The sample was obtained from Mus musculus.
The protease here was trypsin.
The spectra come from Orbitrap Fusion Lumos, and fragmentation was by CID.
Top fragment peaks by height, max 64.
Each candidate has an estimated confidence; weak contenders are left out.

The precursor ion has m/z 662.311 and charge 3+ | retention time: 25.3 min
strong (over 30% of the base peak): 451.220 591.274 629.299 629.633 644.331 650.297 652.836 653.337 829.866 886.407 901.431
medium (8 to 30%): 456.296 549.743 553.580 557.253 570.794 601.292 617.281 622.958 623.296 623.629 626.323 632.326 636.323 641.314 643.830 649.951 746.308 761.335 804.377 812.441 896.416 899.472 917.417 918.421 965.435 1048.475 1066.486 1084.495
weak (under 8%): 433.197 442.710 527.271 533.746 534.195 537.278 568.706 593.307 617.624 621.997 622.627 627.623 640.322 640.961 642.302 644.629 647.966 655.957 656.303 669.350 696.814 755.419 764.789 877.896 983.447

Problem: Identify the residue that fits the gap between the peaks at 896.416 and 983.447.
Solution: The spacing comes out at 87.031. That corresponds to serine (S), residue mass 87.032.

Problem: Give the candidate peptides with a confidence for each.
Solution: NVIHESSESTPYNTNHR
Posterior probability: 99%

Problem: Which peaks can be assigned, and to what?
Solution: 527.271 y4 | 641.314 y5 | 804.377 y6 | 901.431 y7 | 451.220 y7++ | 696.814 y12++ | 761.335 y13++ | 829.866 y14++ | 553.580 y14+++ | 886.407 y15++ | 593.307 b5 | 896.416 b8 | 983.447 b9 | 1084.495 b10 | 591.274 b11++ | 442.710 y7-NH3++ | 877.896 y15-NH3++ | 965.435 b9-H2O | 1066.486 b10-H2O | 533.746 b10-H2O++ | 656.303 parent-H2O+++